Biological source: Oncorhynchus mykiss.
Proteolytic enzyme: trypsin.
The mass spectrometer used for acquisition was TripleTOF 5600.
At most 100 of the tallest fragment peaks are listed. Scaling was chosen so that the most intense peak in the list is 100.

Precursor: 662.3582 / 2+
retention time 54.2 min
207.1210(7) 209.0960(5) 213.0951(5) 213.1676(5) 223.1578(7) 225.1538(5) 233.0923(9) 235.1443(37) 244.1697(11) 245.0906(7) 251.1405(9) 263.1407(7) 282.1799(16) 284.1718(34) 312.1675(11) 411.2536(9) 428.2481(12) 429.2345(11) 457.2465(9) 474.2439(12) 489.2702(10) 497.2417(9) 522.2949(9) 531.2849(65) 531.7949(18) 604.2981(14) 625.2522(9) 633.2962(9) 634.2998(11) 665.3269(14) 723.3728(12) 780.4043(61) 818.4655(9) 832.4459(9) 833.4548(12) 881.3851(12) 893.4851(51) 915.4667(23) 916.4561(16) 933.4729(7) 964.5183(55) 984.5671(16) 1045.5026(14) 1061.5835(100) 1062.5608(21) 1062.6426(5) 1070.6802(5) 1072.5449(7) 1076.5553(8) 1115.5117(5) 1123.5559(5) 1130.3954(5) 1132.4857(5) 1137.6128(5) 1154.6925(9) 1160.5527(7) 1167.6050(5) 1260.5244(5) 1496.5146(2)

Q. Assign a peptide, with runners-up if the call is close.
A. YVPAIGYYIHK, 99%

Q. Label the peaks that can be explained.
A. 284.1718 -> y2 +HK; 723.3728 -> y5 +YYI; 780.4043 -> y6 +G; 893.4851 -> y7 +I; 964.5183 -> y8 +A; 1061.5835 -> y9 +P; 531.2849 -> y9^2+; 263.1407 -> b2 +YV; 474.2439 -> y8-17^2+; 235.1443 -> a2; 282.1799 -> internal PAI; 497.2417 -> internal IGYY; 665.3269 -> internal PAIGYY